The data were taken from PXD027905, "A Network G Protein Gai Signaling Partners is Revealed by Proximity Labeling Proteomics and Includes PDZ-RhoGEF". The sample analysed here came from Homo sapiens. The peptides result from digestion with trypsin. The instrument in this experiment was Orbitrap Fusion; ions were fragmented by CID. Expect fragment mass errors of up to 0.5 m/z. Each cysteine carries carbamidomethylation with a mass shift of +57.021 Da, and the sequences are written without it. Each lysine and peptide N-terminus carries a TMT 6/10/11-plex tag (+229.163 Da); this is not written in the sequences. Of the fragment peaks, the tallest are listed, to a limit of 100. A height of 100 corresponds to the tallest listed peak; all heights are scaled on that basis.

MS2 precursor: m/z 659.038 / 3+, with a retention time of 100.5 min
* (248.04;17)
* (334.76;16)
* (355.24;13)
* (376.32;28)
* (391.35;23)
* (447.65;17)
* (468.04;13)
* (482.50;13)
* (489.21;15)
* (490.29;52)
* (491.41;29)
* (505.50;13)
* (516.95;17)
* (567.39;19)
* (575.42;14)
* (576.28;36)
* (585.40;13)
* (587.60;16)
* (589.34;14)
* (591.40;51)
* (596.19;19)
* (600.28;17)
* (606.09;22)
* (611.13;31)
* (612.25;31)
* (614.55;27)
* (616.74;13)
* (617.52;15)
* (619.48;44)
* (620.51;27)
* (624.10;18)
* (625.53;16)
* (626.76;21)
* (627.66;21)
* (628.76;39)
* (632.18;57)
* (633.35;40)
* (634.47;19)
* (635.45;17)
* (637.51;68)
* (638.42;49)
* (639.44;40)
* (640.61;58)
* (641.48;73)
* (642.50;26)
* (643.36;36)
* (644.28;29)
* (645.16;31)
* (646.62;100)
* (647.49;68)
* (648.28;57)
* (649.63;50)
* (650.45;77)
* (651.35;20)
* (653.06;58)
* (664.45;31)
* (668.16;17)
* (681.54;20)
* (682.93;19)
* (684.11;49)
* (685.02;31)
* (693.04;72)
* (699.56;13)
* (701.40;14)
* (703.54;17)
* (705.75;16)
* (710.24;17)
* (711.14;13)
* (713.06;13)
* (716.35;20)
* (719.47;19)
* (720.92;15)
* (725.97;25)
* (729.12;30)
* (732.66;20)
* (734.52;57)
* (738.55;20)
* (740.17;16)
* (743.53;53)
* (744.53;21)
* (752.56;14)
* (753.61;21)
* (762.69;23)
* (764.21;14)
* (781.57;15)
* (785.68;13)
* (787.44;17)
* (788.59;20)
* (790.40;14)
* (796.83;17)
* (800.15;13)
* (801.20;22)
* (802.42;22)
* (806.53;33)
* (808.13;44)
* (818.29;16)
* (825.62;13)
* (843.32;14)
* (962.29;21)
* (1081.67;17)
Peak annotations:
376.32,y1 +K
490.29,y2 +N
591.40,y3 +T
719.47,y4 +Q
806.53,y5 +S
1081.67,y8 +SST
334.76,b4 2+
781.57,b5 +I
391.35,b5 2+
585.40,b9 2+
628.76,b10 2+ +S
693.04,b11 2+ +Q
743.53,b12 2+ +T
482.50,b7-H2O 2+ or y11 3+
653.06,prec-H2O 3+
Sequence: GPFHILSSTSQTNK
How sure: confident
Other possibilities: none
Modifications: only the fixed ones; Monoisotopic mass: 1974.0940 Da; Explained intensity: 18%; Backbone bonds with an ion: 8 of 13; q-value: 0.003; Source protein: A-kinase anchor protein 13 (AKAP13, Q12802); Organism: Homo sapiens